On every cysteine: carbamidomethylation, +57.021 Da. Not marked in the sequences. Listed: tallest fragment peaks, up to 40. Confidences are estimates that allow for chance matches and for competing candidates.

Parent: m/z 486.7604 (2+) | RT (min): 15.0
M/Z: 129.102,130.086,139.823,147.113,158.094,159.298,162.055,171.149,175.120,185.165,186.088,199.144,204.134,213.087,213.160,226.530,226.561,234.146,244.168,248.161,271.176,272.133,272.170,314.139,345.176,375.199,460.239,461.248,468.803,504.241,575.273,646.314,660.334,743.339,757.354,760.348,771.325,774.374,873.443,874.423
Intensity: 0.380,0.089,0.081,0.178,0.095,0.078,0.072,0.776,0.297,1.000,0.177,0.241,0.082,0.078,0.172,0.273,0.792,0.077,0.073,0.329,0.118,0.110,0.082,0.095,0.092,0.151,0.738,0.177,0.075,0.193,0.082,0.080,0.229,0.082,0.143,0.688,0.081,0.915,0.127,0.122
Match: VVNGVEAER, probability 0.99
Mods: none
Elemental formula: C40H69N13O15
Theoretical neutral mass: 971.5036 Da
Mass error: +2.7 ppm
Intensity explained: 33%
Cleavages seen: 6 of 8
Observed mass: 971.506 Da
Order taken from the database: G4-V5, A7-E8
Peak assignments:
774.374 y7
171.149 a2
175.120 y1
199.144 b2
660.334 y6
504.241 y4
375.199 y3
757.354 y7-NH3
873.443 y8
158.094 y1-NH3

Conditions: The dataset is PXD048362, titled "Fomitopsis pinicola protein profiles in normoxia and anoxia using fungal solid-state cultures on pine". Taxonomy: Fomitopsis pinicola. The proteins had been digested by trypsin. Spectra were acquired on Orbitrap Exploris 480.